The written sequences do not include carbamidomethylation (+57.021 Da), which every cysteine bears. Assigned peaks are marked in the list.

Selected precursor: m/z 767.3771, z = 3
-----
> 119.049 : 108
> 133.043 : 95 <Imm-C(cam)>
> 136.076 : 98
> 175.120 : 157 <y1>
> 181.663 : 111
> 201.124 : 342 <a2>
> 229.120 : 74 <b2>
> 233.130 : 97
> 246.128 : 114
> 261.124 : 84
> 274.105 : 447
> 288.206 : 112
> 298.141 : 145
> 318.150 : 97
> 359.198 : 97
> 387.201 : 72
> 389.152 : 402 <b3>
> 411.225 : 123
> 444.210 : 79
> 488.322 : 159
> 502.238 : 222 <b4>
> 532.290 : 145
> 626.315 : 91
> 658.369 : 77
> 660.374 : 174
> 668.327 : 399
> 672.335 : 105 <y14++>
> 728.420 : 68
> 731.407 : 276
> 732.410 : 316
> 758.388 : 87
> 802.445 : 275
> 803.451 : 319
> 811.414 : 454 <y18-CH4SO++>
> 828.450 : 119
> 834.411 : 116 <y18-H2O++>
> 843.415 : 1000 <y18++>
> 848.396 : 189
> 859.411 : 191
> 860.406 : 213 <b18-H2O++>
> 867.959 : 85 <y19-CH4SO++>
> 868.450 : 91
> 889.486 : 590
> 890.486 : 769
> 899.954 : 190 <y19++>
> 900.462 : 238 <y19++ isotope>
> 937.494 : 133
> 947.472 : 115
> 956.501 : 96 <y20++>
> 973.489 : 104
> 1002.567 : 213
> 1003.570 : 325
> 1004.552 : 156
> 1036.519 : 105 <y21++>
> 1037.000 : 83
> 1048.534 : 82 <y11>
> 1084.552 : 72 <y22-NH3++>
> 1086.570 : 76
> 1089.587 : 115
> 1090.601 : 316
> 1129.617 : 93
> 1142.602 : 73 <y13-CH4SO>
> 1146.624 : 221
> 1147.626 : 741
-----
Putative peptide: DICLIPSSAHGTNAASAALAGM(ox)R [0.90]
PTMs: oxidation on M22
Elemental formula: C94H158N30O33S2
Matched intensity: 32%
Organism: Mycobacterium tuberculosis
Measured neutral mass: 2299.109 Da
Residues whose order the peaks leave open: D1-I2, P6-A9, H10-T12, N13-M22
Probably mixed in: TGDLGSLSAAGDLSIR/2 at m/z 766.90, with b3 274.11, y2 288.21, b5 444.21, y4 488.32, y6 660.37, y7 731.41, y8 802.45, y9 889.49, y10 1002.57, y12 1146.62

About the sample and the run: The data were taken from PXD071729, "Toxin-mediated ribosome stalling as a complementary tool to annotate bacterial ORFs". The sample was taken from Mycobacterium tuberculosis H37Rv. The sample was digested using trypsin. Data acquired on Orbitrap Eclipse.